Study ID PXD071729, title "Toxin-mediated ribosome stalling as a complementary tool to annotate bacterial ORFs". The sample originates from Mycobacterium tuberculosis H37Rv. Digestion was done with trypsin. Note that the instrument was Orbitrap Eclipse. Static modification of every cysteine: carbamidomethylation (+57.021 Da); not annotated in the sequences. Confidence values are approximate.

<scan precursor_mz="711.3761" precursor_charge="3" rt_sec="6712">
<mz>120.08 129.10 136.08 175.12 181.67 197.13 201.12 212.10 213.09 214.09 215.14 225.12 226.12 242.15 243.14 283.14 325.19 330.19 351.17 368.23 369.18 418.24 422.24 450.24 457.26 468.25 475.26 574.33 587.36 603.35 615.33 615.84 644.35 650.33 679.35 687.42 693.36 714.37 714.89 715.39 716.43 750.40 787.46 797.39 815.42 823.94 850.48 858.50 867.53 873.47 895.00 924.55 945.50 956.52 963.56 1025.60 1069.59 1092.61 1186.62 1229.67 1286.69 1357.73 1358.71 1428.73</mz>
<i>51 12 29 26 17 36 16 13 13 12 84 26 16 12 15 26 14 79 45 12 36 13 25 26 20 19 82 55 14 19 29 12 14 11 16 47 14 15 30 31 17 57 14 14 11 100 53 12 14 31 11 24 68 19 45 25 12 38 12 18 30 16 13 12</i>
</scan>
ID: ELGSVFAAAGHELYLVGGSVR (0.99)
Mods: none
Mass error: +0.1 ppm
Intensity explained: 61%
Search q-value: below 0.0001
Neutral mass: 2131.106 Da
Peak labels: [(120.08, "F immonium"), (136.08, "Y immonium"), (175.12, "y1+"), (215.14, "a2+"), (225.12, "b2-H2O+"), (243.14, "b2+"), (369.18, "b4-H2O+"), (418.24, "y4+"), (457.26, "y5-H2O+"), (468.25, "b5-H2O+"), (475.26, "y5+"), (574.33, "y6+"), (615.33, "y11++"), (687.42, "y7+"), (714.89, "y14++"), (715.39, "y14++ isotope"), (750.40, "y15++"), (815.42, "y16-NH3++"), (823.94, "y16++"), (850.48, "y8+"), (873.47, "y17++"), (945.50, "y19++"), (963.56, "y9+"), (1092.61, "y10+"), (1229.67, "y11+"), (1286.69, "y12+"), (1357.73, "y13+")]